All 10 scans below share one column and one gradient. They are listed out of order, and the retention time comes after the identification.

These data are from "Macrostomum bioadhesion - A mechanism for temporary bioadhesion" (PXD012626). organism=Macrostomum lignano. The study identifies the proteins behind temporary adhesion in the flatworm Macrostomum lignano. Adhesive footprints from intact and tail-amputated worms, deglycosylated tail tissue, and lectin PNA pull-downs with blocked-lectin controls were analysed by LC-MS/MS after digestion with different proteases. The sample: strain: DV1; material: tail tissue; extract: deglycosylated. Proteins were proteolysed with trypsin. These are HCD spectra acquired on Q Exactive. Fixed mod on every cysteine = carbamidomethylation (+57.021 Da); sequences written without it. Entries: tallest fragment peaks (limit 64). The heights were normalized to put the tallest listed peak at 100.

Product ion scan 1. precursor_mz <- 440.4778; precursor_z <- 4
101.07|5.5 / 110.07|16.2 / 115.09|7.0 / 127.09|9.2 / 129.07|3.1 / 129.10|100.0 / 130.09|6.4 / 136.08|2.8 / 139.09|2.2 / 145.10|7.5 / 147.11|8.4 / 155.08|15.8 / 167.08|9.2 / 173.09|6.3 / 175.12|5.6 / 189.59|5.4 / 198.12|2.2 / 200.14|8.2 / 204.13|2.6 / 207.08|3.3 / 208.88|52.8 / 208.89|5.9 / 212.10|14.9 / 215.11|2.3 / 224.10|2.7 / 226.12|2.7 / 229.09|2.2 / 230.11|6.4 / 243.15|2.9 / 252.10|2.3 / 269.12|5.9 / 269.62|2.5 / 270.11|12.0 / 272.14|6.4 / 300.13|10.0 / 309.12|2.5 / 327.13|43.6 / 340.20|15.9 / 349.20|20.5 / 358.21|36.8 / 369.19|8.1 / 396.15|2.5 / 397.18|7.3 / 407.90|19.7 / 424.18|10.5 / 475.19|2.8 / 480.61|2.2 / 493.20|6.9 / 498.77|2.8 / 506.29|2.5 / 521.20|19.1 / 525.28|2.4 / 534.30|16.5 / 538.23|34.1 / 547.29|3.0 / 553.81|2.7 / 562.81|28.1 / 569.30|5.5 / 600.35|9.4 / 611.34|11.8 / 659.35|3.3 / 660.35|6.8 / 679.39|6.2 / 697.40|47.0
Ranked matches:
* PGDGPNPGGGGAKPGGKPGGK, probability 99%
Assignments: 129.10 y1-H2O; 697.40 y8; 327.13 b4; 358.21 y4; 538.23 b6; 562.81 y14++; 349.20 y8++; 407.90 y15+++; 521.20 b6-NH3; 534.30 y13++; 340.20 y4-H2O; 155.08 b2; 212.10 internal PN; 270.11 b3; 611.34 y15++; 424.18 b5; 600.35 y7; 127.09 a2; 147.11 y1; 200.14 internal AK; 397.18 internal PGGGGA; 130.09 y1-NH3; 269.12 internal GPN; 101.07 internal GA-CO; 129.07 internal GA; 243.15 y3-H2O; 204.13 y2; 309.12 b4-H2O; 252.10 b3-H2O; 229.09 internal GGGG
Elution time: 13.9 minutes

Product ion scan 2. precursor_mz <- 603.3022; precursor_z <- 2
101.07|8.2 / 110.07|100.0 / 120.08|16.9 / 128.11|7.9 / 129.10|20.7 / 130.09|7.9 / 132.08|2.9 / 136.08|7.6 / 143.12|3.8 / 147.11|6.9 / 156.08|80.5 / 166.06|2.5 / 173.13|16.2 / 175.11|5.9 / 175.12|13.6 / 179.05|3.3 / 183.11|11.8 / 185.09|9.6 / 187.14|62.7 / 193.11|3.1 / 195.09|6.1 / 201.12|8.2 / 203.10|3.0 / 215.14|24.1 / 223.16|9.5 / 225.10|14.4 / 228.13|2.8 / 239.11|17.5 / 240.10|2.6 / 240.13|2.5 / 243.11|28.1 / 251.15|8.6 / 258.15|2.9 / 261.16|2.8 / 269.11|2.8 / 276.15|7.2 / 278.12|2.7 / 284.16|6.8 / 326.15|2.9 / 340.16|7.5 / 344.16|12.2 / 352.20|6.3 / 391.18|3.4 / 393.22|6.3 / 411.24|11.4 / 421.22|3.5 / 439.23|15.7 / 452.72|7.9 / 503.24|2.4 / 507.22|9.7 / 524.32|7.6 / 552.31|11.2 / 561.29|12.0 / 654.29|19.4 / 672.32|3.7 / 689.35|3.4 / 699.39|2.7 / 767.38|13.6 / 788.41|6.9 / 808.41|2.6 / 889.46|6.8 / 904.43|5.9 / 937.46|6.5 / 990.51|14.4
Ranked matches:
* VTTHIFYTSH, probability 99%
Assignments: 110.07 imm H; 156.08 y1; 243.11 y2; 654.29 y5; 239.11 internal TH; 120.08 imm F; 173.13 a2; 439.23 b4; 225.10 y2-H2O; 767.38 y6; 344.16 y3; 183.11 b2-H2O; 411.24 a4; 552.31 b5; 507.22 y4; 185.09 internal TT-H2O; 223.16 internal HI-CO; 251.15 internal HI; 201.12 b2; 452.72 y7++; 136.08 imm Y; 524.32 a5; 340.16 internal TTH; 284.16 b3-H2O; 352.20 internal THI; 904.43 y7; 175.11 internal TT-CO; 421.22 b4-H2O; 203.10 internal TT; 326.15 y3-H2O; 261.16 internal IF; 699.39 b6; 503.24 y8++
Elution time: 29.3 minutes

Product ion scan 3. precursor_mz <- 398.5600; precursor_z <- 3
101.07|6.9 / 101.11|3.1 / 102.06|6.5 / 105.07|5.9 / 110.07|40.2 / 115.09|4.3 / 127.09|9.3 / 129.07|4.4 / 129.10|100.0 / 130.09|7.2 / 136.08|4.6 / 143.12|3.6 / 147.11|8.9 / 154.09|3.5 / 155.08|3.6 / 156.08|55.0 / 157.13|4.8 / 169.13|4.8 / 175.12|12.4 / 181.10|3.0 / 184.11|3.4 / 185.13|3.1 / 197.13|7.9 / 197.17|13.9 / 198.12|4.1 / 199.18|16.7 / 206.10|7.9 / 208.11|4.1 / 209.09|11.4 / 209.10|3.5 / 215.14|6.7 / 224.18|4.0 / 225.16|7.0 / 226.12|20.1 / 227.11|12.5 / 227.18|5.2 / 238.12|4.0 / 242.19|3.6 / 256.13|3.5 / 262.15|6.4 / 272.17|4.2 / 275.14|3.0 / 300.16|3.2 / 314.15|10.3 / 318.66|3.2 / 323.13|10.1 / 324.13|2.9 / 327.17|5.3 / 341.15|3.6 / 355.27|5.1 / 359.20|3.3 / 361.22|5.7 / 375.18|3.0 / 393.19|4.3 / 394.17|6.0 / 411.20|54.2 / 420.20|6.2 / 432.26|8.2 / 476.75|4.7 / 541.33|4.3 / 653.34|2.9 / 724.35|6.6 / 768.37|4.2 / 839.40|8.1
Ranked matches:
* KLIADNKPSAH, probability 99%
Assignments: 156.08 y1; 411.20 y4; 110.07 imm H; 199.18 internal LI-CO; 227.11 y2; 314.15 y3; 432.26 b8-NH3++; 839.40 y8; 206.10 y4++; 225.16 b2-NH3; 420.20 y8++; 327.17 y6++; 227.18 internal LI; 355.27 b3; 157.13 internal IA-CO; 169.13 b3-H2O++; 476.75 y9++; 541.33 b5; 393.19 y4-H2O; 768.37 y7; 224.18 b2-H2O; 238.12 internal PSA-H2O; 242.19 b2; 256.13 internal PSA; 209.10 y2-H2O; 300.16 internal IAD; 318.66 y6-NH3++; 101.11 a1; 185.13 internal IA; 653.34 y6
Elution time: 16.2 minutes

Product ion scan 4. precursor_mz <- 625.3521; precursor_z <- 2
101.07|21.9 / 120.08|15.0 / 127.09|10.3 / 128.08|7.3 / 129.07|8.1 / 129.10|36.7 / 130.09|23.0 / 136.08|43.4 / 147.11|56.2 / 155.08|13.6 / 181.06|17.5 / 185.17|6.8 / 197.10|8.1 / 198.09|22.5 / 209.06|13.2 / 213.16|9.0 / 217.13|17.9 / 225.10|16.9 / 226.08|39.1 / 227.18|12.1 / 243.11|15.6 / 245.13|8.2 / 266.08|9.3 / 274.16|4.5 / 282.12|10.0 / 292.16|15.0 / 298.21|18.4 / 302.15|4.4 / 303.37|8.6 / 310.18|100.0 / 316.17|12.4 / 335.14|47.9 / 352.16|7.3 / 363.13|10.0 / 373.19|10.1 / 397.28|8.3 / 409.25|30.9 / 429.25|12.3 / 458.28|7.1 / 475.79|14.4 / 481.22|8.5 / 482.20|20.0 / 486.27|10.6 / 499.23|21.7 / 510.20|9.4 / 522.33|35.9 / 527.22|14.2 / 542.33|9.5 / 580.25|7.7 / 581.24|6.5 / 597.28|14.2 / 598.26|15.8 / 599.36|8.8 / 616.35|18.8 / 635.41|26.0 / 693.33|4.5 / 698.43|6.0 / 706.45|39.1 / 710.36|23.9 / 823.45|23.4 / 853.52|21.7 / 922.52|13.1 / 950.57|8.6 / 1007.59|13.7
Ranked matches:
* QNGPFAILVYK, probability 99%
Assignments: 310.18 y2; 147.11 y1; 136.08 imm Y; 226.08 b2-NH3; 706.45 y6; 129.10 y1-H2O; 522.33 y4; 409.25 y3; 635.41 y5; 710.36 b7-H2O; 823.45 b8-H2O; 130.09 y1-NH3; 101.07 a1; 853.52 y7; 616.35 precursor-H2O++; 298.21 internal AIL; 217.13 internal PF-CO; 225.10 b2-H2O; 598.26 b6-NH3; 243.11 b2; 120.08 imm F; 292.16 y2-H2O; 475.79 y8++; 597.28 b6-H2O; 527.22 b5-NH3; 1007.59 y9; 155.08 internal GP; 922.52 b9-H2O; 316.17 internal PFA; 429.25 internal PFAI; 227.18 internal IL; 127.09 internal GP-CO; 373.19 internal GPFA; 282.12 b3-H2O; 542.33 internal PFAIL; 213.16 internal LV; 950.57 y8; 397.28 internal AILV; 245.13 internal PF; 185.17 internal LV-CO; 302.15 internal GPF
Elution time: 50.4 minutes

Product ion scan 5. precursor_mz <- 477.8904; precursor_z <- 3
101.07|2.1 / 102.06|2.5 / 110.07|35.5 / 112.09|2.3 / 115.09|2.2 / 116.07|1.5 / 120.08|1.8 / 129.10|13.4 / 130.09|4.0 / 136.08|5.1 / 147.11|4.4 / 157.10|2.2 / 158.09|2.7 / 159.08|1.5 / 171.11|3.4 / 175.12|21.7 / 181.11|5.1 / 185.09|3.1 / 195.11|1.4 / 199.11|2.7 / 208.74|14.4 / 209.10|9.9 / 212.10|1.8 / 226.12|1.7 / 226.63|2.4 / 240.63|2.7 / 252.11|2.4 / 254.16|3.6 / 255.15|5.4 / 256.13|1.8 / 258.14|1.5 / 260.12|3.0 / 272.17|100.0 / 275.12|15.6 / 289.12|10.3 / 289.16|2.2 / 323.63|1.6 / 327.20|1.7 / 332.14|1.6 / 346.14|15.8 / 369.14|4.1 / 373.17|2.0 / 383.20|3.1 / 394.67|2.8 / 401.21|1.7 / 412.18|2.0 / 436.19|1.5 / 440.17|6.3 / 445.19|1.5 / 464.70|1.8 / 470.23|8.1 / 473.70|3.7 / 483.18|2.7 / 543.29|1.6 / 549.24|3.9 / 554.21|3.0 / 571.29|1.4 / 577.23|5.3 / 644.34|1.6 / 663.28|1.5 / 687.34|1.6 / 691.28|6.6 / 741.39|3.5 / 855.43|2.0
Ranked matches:
* HACAHNPTGVDPR, probability 99%
Assignments: 272.17 y2; 110.07 imm H; 175.12 y1; 346.14 b6++; 129.10 internal GV-CO; 289.12 b5++; 209.10 b2; 470.23 internal PTGVD; 691.28 b6; 440.17 b4; 255.15 y2-NH3; 577.23 b5; 181.11 a2; 369.14 b3; 549.24 a5; 473.70 b9++; 254.16 y2-H2O; 741.39 y7; 171.11 internal PT-CO; 394.67 b7++; 158.09 y1-NH3; 483.18 internal CAHN; 199.11 internal PT; 252.11 internal HN; 112.09 imm R-NH3; 157.10 internal GV; 373.17 internal TGVD; 412.18 a4; 855.43 y8; 256.13 internal PTG; 212.10 internal NP; 464.70 b9-H2O++; 644.34 y6; 543.29 y5; 159.08 internal TG; 663.28 a6; 445.19 b8++; 436.19 b8-H2O++; 258.14 internal TGV
Elution time: 17.2 minutes

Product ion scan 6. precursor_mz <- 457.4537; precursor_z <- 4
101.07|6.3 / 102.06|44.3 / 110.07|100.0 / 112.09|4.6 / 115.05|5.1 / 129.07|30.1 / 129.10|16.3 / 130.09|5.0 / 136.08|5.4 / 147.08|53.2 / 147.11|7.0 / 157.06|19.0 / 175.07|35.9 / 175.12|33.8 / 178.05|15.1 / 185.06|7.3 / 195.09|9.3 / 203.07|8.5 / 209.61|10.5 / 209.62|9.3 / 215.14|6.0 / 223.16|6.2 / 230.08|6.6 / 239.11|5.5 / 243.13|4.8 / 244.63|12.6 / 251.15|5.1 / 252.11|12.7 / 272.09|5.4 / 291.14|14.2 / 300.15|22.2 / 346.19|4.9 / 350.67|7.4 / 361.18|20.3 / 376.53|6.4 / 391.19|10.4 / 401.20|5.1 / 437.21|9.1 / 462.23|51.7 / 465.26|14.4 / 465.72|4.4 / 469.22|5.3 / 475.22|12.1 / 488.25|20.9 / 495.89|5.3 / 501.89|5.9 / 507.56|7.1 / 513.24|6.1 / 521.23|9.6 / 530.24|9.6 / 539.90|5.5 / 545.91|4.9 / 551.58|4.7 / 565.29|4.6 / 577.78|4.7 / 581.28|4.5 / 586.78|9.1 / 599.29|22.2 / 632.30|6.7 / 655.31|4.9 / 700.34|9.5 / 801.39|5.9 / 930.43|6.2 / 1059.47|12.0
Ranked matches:
* SSDNGGHIEETTHTGER, probability 99%
Assignments: 110.07 imm H; 147.08 a2; 462.23 y4; 102.06 imm E; 175.07 b2; 175.12 y1; 300.15 y5++; 599.29 y5; 361.18 y3; 157.06 b2-H2O; 291.14 y5-H2O++; 252.11 internal GGH; 475.22 y13+++; 1059.47 y9; 521.23 y9-H2O++; 530.24 y9++; 700.34 y6; 195.09 internal GH; 437.21 y11+++; 586.78 y10++; 203.07 internal SD; 350.67 y6++; 185.06 internal SD-H2O; 230.08 internal DN; 223.16 internal HI-CO; 930.43 y8; 513.24 y14+++; 215.14 internal IE-CO; 801.39 y7; 239.11 internal TH; 272.09 b3-H2O; 401.20 y7++; 251.15 internal HI; 115.05 internal GG; 655.31 y11++; 243.13 internal IE; 577.78 y10-H2O++; 551.58 y15+++; 112.09 imm R-NH3; 581.28 y5-H2O; 465.72 y8++
Elution time: 16.1 minutes

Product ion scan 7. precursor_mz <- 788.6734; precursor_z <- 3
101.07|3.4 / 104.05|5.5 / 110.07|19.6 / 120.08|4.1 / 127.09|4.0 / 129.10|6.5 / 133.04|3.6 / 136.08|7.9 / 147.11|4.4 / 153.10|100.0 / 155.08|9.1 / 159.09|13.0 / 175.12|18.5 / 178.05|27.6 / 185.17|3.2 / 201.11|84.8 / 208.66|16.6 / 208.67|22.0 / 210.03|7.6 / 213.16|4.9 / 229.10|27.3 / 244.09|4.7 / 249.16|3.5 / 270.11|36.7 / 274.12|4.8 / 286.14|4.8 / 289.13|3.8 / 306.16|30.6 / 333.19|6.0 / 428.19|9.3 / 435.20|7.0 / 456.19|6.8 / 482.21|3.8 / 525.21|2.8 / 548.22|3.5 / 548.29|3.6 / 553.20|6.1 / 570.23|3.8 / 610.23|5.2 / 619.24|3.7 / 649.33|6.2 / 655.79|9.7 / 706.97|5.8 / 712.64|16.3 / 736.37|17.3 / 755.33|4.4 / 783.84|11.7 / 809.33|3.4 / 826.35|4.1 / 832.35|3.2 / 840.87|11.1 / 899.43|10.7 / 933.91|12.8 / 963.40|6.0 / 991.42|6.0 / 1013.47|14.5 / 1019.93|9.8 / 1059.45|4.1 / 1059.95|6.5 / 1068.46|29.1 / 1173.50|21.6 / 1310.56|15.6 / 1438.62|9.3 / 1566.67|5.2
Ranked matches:
* PMPGDWNGAGAHCNYSTLEMR, probability 99%
Assignments: 201.11 a2; 270.11 internal PGD; 306.16 y2; 1068.46 y19++; 229.10 b2; 1173.50 y9; 110.07 imm H; 175.12 y1; 736.37 y6; 712.64 y19+++; 1310.56 y10; 1013.47 y8; 159.09 imm W; 933.91 y16++; 783.84 y14++; 840.87 y15++; 899.43 y7; 1019.93 y18++; 655.79 y10++; 1438.62 y12; 155.08 internal PG; 136.08 imm Y; 435.20 y3; 456.19 internal PGDW; 1059.95 y19-NH3++; 649.33 y5; 991.42 y17++; 104.05 imm M; 1566.67 y14; 755.33 y13++; 1059.45 y19-H2O++; 127.09 internal PG-CO; 289.13 y2-NH3; 570.23 internal PGDWN; 548.29 y4; 133.04 imm C(cam); 832.35 y15-NH3++
Elution time: 39.9 minutes

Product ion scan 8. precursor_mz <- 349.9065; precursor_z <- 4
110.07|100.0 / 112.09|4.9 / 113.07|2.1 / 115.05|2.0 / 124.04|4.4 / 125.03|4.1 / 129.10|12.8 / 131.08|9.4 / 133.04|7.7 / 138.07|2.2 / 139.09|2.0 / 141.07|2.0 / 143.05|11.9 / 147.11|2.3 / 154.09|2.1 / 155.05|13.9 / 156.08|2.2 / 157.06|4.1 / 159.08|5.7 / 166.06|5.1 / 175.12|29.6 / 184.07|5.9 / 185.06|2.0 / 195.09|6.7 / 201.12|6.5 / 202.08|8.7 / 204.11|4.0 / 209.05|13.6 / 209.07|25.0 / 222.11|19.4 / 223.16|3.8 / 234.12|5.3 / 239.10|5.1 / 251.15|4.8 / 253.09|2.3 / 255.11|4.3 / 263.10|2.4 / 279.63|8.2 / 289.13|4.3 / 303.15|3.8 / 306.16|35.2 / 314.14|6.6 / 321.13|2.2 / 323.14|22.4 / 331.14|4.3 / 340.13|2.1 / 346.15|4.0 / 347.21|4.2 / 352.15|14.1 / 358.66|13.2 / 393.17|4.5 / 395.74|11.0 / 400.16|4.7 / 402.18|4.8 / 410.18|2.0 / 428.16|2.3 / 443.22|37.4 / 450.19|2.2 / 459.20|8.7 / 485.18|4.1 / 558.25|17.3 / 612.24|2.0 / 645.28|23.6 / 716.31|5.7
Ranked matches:
* NDLHGGSASDHMR, probability 99%
Assignments: 110.07 imm H; 443.22 y3; 306.16 y2; 175.12 y1; 645.28 y5; 323.14 y5++; 222.11 y3++; 558.25 y4; 352.15 y10+++; 358.66 y6++; 131.08 internal SA-CO; 202.08 a2; 459.20 y9++; 279.63 y4++; 195.09 internal HG; 314.14 y5-H2O++; 716.31 y6; 159.08 internal SA; 112.09 imm R-NH3; 251.15 internal LH; 402.18 y7++; 393.17 y7-H2O++; 289.13 y2-NH3; 223.16 internal LH-CO; 253.09 internal DH; 450.19 y9-H2O++; 340.13 internal SDH; 141.07 internal SA-H2O; 115.05 internal GG
Elution time: 15.9 minutes

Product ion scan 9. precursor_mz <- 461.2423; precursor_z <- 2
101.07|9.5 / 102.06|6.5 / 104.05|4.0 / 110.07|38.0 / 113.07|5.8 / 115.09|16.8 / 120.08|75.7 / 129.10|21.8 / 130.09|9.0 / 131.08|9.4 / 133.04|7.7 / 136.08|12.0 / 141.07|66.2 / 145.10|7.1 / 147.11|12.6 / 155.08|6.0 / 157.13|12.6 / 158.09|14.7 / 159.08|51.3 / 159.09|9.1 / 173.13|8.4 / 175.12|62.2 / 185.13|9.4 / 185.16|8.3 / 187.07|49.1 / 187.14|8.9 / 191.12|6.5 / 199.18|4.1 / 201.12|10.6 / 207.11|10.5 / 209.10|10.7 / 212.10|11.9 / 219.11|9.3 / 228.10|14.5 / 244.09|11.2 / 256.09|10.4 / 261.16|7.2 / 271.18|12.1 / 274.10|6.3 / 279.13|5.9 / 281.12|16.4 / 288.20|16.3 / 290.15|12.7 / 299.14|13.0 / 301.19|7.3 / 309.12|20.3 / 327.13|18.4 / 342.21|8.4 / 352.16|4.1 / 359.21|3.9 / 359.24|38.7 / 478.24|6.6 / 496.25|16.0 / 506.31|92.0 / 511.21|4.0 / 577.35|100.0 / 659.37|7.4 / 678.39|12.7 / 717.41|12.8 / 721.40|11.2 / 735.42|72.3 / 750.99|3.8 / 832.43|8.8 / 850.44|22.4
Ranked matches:
* AN[+0.9840]GTAFAIR, probability 98%
Assignments: 577.35 y5; 506.31 y4; 120.08 imm F; 735.42 y7; 175.12 y1; 159.08 a2; 187.07 b2; 359.24 y3; 850.44 y8; 327.13 b4-H2O; 288.20 y2; 158.09 y1-NH3; 717.41 y7-H2O; 290.15 internal AFA; 678.39 y6; 157.13 internal AI-CO; 271.18 y2-NH3; 244.09 b3; 256.09 internal N[+0.9840]GT-H2O; 185.13 internal AI; 219.11 internal AF; 832.43 y8-H2O; 342.21 y3-NH3; 191.12 internal AF-CO; 274.10 internal N[+0.9840]GT; 359.21 y7-H2O++
Elution time: 32.4 minutes

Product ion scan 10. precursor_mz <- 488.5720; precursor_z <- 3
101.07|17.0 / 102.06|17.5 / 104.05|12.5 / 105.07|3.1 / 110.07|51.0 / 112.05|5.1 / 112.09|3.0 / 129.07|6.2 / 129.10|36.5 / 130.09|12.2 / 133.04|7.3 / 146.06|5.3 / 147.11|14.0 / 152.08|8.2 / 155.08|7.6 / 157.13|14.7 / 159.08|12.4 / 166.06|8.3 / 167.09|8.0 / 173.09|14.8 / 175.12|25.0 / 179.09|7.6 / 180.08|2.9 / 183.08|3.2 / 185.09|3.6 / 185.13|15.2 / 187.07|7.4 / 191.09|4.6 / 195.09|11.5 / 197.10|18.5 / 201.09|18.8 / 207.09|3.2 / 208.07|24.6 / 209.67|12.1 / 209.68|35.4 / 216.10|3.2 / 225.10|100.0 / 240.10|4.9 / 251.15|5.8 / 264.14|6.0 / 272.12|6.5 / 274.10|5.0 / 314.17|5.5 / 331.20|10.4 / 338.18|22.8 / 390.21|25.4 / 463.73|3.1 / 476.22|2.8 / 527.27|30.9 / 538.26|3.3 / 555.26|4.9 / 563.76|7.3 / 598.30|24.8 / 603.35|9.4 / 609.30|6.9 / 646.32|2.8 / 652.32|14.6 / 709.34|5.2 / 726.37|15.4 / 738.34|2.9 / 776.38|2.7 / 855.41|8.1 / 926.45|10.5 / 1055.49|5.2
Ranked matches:
* SHLAEAEQAHSQR, probability 99%
Assignments: 225.10 b2; 110.07 imm H; 527.27 y4; 390.21 y3; 175.12 y1; 598.30 y5; 338.18 b3; 201.09 internal AE; 197.10 a2; 102.06 imm E; 101.07 imm Q; 726.37 y6; 185.13 internal LA; 173.09 internal AE-CO; 157.13 internal LA-CO; 926.45 y8; 855.41 y7; 563.76 y10++; 609.30 b6; 272.12 internal AEA; 264.14 y4++; 251.15 internal HL; 314.17 internal LAE; 709.34 y6-NH3; 1055.49 y9; 538.26 b5; 216.10 internal SQ; 183.08 internal AE-H2O; 207.09 b2-H2O; 463.73 y8++; 112.09 imm R-NH3; 738.34 b7
Elution time: 15.5 minutes